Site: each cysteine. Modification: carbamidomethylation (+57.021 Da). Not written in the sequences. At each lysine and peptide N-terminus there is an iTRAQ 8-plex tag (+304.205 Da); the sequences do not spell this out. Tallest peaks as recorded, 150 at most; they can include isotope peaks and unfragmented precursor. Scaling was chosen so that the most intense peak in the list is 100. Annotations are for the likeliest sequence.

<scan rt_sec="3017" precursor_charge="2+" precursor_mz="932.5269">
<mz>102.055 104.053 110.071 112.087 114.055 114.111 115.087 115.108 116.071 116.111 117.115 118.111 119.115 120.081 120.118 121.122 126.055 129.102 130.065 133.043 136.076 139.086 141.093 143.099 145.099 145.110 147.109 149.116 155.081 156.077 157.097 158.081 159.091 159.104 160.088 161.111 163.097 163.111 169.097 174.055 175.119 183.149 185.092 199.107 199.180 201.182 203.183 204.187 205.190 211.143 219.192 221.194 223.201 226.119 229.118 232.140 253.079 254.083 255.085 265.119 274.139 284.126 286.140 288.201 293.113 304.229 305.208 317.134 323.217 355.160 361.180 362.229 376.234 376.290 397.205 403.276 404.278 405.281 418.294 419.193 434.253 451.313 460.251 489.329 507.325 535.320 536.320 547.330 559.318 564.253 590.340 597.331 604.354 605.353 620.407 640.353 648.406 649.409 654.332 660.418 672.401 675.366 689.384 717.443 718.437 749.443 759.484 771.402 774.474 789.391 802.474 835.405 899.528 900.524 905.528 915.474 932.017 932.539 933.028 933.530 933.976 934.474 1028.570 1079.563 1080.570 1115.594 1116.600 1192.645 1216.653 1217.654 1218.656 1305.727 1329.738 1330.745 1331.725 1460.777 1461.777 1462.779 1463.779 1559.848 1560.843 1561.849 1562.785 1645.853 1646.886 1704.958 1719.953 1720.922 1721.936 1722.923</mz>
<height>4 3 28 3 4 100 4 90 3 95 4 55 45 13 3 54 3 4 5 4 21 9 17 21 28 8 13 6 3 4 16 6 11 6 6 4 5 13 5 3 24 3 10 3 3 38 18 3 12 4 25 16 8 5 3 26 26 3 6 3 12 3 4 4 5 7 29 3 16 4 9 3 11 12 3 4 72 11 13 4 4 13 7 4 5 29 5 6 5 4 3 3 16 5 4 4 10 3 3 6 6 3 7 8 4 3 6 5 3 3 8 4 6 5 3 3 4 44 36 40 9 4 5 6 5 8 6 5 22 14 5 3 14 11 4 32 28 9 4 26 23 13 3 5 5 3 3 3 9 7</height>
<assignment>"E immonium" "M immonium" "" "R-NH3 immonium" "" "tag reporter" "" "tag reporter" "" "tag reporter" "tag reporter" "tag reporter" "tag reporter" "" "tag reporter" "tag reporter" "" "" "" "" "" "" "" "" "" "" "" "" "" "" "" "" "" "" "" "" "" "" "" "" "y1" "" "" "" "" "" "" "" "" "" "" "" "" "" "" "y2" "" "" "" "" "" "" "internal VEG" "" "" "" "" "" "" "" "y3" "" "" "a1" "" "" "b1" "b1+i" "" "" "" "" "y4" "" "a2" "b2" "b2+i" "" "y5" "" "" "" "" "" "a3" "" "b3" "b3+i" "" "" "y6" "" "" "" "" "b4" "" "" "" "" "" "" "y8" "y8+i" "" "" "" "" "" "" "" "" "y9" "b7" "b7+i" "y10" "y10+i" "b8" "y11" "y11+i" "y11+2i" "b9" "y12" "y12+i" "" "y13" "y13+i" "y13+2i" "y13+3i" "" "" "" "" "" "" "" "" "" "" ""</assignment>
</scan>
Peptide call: VMITSENILVVEGR
P(correct): 0.99
Alternatives: none close
Modified residues: only the fixed ones
Share of listed intensity explained: 48%
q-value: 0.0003
Order not shown by the fragments: none

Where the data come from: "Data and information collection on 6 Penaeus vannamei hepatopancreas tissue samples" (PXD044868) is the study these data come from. Taxon: Penaeus vannamei. Experimental condition: material: hepatopancreas; treatment: white spot syndrome virus infection; time: 12 h post infection. Proteins were digested with trypsin. Run on Q Exactive HF.